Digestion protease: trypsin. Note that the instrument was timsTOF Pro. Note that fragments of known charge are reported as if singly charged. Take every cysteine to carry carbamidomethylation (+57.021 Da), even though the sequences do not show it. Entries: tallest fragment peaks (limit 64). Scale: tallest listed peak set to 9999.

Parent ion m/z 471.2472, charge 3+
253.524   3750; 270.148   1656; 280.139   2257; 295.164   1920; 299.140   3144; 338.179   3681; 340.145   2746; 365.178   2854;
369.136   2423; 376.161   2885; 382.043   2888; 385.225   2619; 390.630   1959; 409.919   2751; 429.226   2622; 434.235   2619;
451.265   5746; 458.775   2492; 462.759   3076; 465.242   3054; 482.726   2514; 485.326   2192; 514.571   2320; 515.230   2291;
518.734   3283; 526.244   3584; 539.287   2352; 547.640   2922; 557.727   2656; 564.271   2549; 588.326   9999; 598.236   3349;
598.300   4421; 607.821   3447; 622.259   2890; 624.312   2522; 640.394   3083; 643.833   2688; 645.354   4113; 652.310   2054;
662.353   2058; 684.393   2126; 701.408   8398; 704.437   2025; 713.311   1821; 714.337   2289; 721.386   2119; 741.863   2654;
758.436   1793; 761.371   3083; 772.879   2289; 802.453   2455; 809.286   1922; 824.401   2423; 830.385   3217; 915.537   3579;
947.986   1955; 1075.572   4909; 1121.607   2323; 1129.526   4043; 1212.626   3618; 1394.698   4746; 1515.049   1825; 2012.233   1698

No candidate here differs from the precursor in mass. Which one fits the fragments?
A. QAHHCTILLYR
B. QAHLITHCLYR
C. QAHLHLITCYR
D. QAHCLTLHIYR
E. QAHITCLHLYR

Candidate D: QAHCLTLHIYR.

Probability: 99%
Marked peaks:
m/z 338.179: y(2) +YR
m/z 451.265: y(3) +I
m/z 588.326: y(4) +H
m/z 701.408: y(5) +L
m/z 802.453: y(6) +T
m/z 915.537: y(7) +L
m/z 1075.572: y(8) +C
m/z 1212.626: y(9) +H
m/z 824.401: b(7)
m/z 434.235: y(3)-NH3
m/z 598.300: y(9)-NH3^2
m/z 465.242: p-H2O^3